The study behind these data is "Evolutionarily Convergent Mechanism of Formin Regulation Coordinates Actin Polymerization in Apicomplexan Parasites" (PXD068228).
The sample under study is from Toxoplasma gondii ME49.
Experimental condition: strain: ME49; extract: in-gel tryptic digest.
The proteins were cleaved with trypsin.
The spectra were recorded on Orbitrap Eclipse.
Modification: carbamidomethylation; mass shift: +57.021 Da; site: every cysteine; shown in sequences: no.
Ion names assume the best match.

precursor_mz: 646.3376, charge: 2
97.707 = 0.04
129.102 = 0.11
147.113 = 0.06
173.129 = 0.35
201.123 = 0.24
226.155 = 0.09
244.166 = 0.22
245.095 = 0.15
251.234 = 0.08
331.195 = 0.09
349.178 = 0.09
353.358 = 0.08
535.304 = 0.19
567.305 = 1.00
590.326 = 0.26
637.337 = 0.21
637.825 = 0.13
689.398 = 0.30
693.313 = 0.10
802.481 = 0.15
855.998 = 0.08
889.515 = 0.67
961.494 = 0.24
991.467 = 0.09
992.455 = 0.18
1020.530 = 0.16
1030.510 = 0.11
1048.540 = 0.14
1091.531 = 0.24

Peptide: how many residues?
The peptide is 12 residues long.

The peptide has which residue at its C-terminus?
R = arginine.

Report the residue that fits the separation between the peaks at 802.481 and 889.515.
The difference is 87.034, which corresponds to serine (S), residue mass 87.032.

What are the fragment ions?
y10++ = 567.305 | y8+ = 889.515 | internal SL-CO = 173.129 | y6+ = 689.398 | y5+ = 590.326 | internal SL = 201.123 | precursor-H2O++ = 637.337 | y10-CH4SO++ = 535.304 | y7+ = 802.481 | internal PM[Oxidation] = 245.095 | precursor-NH3++ = 637.825 | b10+ = 1030.510 | y3+ = 349.178

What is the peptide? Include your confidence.
  ASPM[Oxidation]SLVLQSSR	0.99

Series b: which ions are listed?
b10.

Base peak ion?
That peak, m/z 567.305, is y10++: the last 10 residues (PMSLVLQSSR), charge 2+.

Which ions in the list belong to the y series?
y3, y5, y6, y7, y8 and y10.

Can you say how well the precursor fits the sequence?
From the calculated m/z, 646.3374, an error of +0.4 ppm follows.